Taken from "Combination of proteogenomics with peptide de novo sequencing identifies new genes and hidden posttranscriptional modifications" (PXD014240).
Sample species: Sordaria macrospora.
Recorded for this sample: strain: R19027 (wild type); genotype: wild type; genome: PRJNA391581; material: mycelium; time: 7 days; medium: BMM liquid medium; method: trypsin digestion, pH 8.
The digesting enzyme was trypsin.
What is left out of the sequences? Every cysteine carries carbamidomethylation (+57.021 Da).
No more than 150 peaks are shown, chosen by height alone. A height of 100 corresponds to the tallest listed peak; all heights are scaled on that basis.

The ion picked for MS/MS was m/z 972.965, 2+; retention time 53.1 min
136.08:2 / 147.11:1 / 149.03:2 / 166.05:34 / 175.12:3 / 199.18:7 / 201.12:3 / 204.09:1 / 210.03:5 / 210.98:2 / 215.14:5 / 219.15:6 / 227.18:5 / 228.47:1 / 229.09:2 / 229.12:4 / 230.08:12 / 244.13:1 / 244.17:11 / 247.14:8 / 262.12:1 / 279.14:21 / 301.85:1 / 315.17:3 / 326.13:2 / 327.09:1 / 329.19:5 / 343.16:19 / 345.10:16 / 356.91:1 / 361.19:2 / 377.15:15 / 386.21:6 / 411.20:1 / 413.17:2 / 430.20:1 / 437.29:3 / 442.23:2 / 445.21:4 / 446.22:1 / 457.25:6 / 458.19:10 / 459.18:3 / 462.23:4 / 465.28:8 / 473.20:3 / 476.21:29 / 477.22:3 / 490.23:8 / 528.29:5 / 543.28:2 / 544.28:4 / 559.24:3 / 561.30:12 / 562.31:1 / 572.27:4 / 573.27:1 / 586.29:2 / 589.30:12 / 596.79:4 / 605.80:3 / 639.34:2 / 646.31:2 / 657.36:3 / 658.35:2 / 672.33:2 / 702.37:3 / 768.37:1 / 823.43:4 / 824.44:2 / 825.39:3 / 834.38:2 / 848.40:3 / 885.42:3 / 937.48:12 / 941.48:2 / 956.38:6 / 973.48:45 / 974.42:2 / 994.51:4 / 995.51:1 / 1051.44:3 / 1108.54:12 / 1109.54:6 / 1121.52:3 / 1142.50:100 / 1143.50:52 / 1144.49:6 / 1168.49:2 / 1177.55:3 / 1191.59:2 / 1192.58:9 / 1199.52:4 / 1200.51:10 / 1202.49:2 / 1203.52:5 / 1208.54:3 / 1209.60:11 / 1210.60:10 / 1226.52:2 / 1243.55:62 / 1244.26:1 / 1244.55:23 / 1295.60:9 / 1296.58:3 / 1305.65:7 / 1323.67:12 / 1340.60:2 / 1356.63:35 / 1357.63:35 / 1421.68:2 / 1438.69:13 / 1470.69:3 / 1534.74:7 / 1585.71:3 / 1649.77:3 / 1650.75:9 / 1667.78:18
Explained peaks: y1 +R (175.12), y3 +PG (329.19), y4 +G (386.21), y5 +A (457.25), y6 +A (528.29), y9 +NNE (885.42), y11 +PC (1142.50), y12 +T (1243.55), y13 +I (1356.63), b2 +VF (247.14), b3 +N (361.19), b4 +D (476.21), b5 +I (589.30), b6 +I (702.37), y12-NH3 (1226.52), b4-NH3 (459.18), b5-NH3 (572.27), a2 (219.15), a5 (561.30), int NDI (343.16), int FND (377.15), int FNDI (490.23), b4 M+1 (477.22), a5 M+1 (562.31), b5-NH3 M+1 (573.27), y11 M+1 (1143.50), y12 M+1 (1244.55), y13 M+1 (1357.63)
Call: VFNDIITPCNNEAAGPGR (confidence 0.99)
Molecular formula: C82H129N25O28S | Calculated mass: 1943.9160 Da | Explained intensity: 49% | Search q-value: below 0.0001 | Source protein: Uncharacterized protein (SMACR_02523, A0A8S8ZLI7) | Position in protein: 46-63